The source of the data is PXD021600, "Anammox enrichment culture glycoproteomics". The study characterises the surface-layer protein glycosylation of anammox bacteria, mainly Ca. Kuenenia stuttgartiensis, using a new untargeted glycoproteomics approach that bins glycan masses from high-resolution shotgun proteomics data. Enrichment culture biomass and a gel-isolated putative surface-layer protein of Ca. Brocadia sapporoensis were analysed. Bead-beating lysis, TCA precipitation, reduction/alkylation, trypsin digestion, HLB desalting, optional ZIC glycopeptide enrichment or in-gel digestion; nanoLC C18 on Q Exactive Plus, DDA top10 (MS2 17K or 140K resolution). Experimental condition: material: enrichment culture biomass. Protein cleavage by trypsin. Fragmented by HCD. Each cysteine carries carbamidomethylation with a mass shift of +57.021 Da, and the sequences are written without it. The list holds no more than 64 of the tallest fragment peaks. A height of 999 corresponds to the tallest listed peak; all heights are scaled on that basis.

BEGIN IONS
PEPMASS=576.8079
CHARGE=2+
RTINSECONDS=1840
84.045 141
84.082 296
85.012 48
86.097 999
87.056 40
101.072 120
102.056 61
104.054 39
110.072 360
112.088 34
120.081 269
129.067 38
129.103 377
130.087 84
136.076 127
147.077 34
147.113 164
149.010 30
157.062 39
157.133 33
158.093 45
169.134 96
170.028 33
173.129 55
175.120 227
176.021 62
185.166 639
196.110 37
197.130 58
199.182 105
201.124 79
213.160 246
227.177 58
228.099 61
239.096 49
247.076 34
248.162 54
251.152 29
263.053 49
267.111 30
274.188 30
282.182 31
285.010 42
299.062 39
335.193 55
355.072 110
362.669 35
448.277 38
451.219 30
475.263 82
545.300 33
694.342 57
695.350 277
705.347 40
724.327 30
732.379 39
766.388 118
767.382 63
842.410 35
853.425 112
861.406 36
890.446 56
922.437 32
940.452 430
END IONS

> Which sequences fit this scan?
- VLSSAGYSNVR 99%

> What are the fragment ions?
imm. L/I (86.097), imm. N (87.056), internal-AG-CO (101.072), imm. R-NH3 (112.088), internal-AG (129.067), imm. Y (136.076), y1-NH3 (158.093), internal-LS-CO (173.129), y1 (175.120), a2 (185.166), internal-LS (201.124), b2 (213.160), y2 (274.188), b3-H2O (282.182), y4 (475.263), y6 (695.350), y7 (766.388), y8 (853.425), b9-H2O (861.406), y9-H2O (922.437), y9 (940.452)

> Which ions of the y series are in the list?
y1, y2, y4, y6, y7, y8 and y9.

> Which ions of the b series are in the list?
b2.

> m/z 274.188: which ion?
m/z 274.188, ion y2, the last 2 residues (VR), charge 1+.